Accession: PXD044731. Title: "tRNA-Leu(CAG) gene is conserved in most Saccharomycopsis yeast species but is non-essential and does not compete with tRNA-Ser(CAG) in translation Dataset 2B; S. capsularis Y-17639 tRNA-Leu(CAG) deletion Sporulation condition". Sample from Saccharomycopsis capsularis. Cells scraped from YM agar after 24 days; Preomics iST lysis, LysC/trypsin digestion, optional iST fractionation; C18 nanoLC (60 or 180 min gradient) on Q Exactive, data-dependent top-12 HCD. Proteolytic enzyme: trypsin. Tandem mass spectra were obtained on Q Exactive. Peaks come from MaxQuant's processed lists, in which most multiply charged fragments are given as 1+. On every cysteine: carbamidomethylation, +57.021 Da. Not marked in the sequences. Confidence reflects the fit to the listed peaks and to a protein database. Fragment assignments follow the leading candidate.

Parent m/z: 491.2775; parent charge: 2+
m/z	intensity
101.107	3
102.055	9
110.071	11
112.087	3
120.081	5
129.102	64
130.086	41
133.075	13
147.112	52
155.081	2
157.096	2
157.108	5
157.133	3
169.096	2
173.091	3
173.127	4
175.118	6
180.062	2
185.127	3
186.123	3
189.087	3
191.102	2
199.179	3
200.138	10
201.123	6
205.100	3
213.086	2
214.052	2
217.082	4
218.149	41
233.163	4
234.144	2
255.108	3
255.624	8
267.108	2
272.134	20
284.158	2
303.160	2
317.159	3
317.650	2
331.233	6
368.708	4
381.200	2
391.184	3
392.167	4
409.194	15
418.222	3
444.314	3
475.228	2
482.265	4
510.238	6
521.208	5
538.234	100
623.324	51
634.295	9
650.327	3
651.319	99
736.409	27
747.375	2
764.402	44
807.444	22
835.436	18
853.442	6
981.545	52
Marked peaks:
147.112,y(1)
218.149,y(2)
331.233,y(3)
444.314,y(4)
272.134,b(2)
409.194,b(3)
538.234,b(4)
651.319,b(5)
764.402,b(6)
835.436,b(7)
418.222,b(7)^2+
129.102,y(1)-H2O
130.086,y(1)-NH3
200.138,y(2)-H2O
201.123,y(2)-NH3
255.108,b(2)-NH3
391.184,b(3)-H2O
392.167,b(3)-NH3
521.208,b(4)-NH3
634.295,b(5)-NH3
317.159,b(5)-H2O^2+
317.650,b(5)-NH3^2+
747.375,b(6)-NH3
381.200,a(3)
510.238,a(4)
623.324,a(5)
736.409,a(6)
807.444,a(7)
482.265,precursor-H2O^2+
981.545,precursor
157.133,int(LA-CO)
185.127,int(LA)
267.108,int(HE)
101.107,imm(K)
102.055,imm(E)
110.071,imm(H)
112.087,imm(R-NH3)
Top candidate: RDHEILAK (0.99)
Mods: none
Molecular formula: C42H72N14O13
Error: +0.1 ppm
Intensity explained: 88%
Cleavages seen: 6 of 7
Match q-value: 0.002
Observed mass: 980.540 Da
Stretches of unproven order: R1-D2